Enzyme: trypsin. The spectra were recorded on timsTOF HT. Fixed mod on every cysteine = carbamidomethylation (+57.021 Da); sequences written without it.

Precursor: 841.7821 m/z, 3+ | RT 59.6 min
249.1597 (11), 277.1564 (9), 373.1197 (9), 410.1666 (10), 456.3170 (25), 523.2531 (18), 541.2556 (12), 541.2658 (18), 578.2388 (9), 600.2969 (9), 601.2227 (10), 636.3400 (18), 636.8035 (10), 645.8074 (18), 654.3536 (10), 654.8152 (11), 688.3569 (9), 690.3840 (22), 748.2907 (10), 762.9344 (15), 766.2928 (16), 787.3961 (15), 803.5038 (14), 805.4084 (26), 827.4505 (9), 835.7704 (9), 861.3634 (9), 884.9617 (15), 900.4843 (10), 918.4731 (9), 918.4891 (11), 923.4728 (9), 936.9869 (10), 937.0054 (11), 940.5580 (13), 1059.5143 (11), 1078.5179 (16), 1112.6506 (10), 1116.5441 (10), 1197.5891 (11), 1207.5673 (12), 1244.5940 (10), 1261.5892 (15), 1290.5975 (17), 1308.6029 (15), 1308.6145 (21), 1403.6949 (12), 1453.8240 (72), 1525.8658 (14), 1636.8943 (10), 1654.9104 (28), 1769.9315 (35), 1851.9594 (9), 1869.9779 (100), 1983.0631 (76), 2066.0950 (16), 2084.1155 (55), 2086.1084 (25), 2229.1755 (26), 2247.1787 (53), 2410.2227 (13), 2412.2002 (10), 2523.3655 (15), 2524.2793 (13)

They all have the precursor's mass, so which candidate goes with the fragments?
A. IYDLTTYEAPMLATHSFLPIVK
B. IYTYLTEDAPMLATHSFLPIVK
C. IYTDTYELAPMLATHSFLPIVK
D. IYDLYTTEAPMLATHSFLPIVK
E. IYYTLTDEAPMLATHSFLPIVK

IYYTLTDEAPMLATHSFLPIVK, choice E. Matching b and y ions: 10 for A, 14 for B, 9 for C, 10 for D and 16 for E.

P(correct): 99%
Explained peaks: 456.3170 [y_4] | 803.5038 [y_7] | 940.5580 [y_8] | 1112.6506 [y_10] | 1453.8240 [y_13] | 762.9344 [y_14^2] | 827.4505 [y_15^2] | 884.9617 [y_16^2] | 1869.9779 [y_17] | 1983.0631 [y_18] | 2084.1155 [y_19] | 2247.1787 [y_20] | 2410.2227 [y_21] | 277.1564 [b_2] | 541.2658 [b_4] | 654.3536 [b_5] | 1636.8943 [y_15-17] | 1851.9594 [y_17-18] | 2066.0950 [y_19-18] | 2229.1755 [y_20-18] | 523.2531 [b_4-18] | 636.3400 [b_5-18] | 249.1597 [a_2] | 835.7704 [p-18^3]